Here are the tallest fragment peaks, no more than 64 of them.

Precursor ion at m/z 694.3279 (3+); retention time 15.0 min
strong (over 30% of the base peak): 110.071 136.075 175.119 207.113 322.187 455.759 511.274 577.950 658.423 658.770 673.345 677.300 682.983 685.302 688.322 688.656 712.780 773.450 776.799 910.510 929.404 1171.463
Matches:
- YADDRDGSYQHDELLKR 90%
PTMs: none
Elemental formula: C88H133N27O32
Matched intensity: 76%
Measured neutral mass: 2079.962 Da
Stretches of unproven order: Y1-D3, D4-D6, G7-Q10, L14-K16
Fragment assignments: y1 = 175.119; y5 = 658.423; y6 = 773.450; y7 = 910.510; y7++ = 455.759; y11++ = 673.345; y14+++ = 577.950; b10 = 1171.463; b13++ = 776.799; y8-NH3++ = 511.274; a2 = 207.113; parent-H2O+++ = 688.322; parent-NH3+++ = 688.656; Imm-H = 110.071; Imm-Y = 136.075

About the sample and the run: Experimental condition: material: biological traces on historical clothing; extract: SDS-PAGE single band, trypsin digest. Proteins were cut into peptides with trypsin. Instrument used: Orbitrap Astral.